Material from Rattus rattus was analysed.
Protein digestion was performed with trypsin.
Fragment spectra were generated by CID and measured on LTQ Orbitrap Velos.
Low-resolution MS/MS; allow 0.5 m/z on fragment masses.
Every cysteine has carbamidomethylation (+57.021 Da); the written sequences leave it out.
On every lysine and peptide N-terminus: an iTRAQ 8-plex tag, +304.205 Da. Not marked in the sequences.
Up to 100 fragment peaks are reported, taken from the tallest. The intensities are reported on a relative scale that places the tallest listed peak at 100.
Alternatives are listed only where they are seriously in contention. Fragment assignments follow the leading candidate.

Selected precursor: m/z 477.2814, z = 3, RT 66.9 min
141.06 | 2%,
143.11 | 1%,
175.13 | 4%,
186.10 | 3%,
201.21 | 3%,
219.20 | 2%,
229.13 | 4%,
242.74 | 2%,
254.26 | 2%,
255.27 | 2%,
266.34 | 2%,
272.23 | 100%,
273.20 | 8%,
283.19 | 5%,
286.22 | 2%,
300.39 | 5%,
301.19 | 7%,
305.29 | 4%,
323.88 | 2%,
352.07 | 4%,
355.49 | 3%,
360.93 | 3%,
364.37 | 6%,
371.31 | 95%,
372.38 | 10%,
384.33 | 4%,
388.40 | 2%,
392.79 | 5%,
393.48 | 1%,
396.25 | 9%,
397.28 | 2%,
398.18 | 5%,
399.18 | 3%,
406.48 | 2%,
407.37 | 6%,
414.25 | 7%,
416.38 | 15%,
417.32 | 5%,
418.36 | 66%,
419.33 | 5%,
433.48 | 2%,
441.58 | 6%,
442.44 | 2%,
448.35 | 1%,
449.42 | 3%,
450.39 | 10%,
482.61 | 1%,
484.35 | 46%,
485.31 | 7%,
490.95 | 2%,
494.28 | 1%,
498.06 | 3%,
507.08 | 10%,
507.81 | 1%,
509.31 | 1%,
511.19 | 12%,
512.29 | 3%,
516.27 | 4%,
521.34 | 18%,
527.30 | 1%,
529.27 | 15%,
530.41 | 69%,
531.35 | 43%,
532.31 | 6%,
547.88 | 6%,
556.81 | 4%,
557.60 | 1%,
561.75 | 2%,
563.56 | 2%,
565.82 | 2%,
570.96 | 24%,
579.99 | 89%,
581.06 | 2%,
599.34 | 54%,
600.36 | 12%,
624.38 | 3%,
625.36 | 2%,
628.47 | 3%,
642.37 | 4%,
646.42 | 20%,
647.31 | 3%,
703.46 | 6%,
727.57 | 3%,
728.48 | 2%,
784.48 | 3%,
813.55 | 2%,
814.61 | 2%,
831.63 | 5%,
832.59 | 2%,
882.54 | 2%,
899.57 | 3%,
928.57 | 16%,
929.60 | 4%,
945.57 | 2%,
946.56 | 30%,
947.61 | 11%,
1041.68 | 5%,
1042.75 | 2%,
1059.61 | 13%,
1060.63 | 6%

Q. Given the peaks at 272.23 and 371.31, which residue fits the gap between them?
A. For a gap of 99.08, the match is valine (V), with residue mass 99.07.

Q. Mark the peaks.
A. y2 (272.23), y3 (371.31), b8^2 (579.99), b7^2 (530.41), b1 (418.36), y5 (599.34), y4 (484.35), b6 (946.56), b8-18^2 (570.96), b3 (646.42), b7-18^2 (521.34), b6-18 (928.57), b5^2 (416.38), b7 (1059.61), y5 13C (600.36), b6 13C (947.61), y3 13C (372.38), y8^2 (450.39), y9^2 (507.08), y4 13C (485.31), b4 (703.46), y6^2 (364.37), b7 13C (1060.63), y7^2 (392.79), b1 13C (419.33), y5^2 (300.39), b5 (831.63), b6-18 13C (929.60), y1 (175.13), y8 (899.57), y6 (727.57), y7 (784.48), b3 13C (647.31), b5-18 (813.55), b5 13C (832.59)

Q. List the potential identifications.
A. LLDGQDLVPR
Posterior probability: 0.99

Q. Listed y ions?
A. y1, y2, y3, y4, y5, y6, y7, y8 and y9.